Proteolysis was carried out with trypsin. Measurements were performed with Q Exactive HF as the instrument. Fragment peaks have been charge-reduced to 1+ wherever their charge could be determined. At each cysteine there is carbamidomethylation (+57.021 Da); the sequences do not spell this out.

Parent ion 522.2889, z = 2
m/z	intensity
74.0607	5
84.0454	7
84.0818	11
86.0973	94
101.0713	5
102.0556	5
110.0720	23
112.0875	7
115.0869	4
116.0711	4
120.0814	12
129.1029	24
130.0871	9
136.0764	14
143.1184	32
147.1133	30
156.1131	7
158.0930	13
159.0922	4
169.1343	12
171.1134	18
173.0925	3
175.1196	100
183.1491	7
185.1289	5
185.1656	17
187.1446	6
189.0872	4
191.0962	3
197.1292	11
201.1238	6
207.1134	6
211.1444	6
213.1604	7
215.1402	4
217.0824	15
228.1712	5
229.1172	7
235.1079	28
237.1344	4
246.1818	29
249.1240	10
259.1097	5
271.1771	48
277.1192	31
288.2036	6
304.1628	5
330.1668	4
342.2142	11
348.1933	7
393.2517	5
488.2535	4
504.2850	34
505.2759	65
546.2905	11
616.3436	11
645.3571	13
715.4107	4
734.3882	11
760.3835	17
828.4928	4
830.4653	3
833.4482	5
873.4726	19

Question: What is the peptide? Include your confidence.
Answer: AVLDVIEER (prob. 0.99)

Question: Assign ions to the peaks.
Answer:
- imm. E-18, 84.0454
- imm. L/I, 86.0973
- imm. E, 102.0556
- imm. R-17, 112.0875
- a2, 143.1184
- y1-17, 158.0930
- b2, 171.1134
- y1, 175.1196
- y2, 304.1628
- y4, 546.2905
- y5, 645.3571
- y6, 760.3835
- y7, 873.4726

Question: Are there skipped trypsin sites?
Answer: No site was missed.

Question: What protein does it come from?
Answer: L-Lysine-8-amino-7-oxononanoate aminotransferase (bioK, A0ABY3ZE00), residues 342 to 350.

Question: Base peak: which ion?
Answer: m/z 175.1196 = y1; the last residue (R), charge 1+.